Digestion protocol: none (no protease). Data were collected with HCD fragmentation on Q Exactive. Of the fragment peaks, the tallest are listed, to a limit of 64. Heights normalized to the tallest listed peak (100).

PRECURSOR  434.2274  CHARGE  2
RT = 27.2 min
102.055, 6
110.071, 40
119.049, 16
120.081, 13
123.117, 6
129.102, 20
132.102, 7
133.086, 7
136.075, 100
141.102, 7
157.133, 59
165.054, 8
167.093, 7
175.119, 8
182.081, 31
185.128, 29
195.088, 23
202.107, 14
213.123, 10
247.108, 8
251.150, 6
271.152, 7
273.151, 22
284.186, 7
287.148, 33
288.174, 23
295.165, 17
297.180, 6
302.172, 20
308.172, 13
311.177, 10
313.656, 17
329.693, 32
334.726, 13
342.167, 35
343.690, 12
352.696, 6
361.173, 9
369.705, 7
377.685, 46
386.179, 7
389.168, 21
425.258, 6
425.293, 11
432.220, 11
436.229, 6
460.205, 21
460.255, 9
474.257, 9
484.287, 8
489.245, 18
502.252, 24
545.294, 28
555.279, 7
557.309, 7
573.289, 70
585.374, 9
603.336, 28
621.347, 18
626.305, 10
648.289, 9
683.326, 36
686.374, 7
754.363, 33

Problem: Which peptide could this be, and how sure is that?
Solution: LAGHGHLY
Probability: 0.99

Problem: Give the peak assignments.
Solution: 136.08 [immonium Y] | 573.29 [b6] | 157.13 [a2] | 377.69 [y7 2+] | 110.07 [immonium H] | 683.33 [y6] | 342.17 [y6 2+] | 754.36 [y7] | 287.15 [b6 2+] | 182.08 [y1] | 185.13 [b2] | 545.29 [a6] | 195.09 [internal-GH] | 389.17 [internal-GHGH] | 489.25 [y4] | 295.17 [y2] | 313.66 [y5 2+] | 308.17 [internal-GHL] | 343.69 [b7 2+] | 432.22 [y3] | 626.31 [y5] | 686.37 [b7] | 167.09 [internal-GH-CO] | 555.28 [b6-H2O] | 251.15 [internal-HL] | 436.23 [b5]

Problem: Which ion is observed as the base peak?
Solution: The ion immonium Y gives the peak at m/z 136.075; it corresponds to the immonium ion of tyrosine.

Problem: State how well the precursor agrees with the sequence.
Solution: The expected m/z is 434.2272, making the error +0.4 ppm.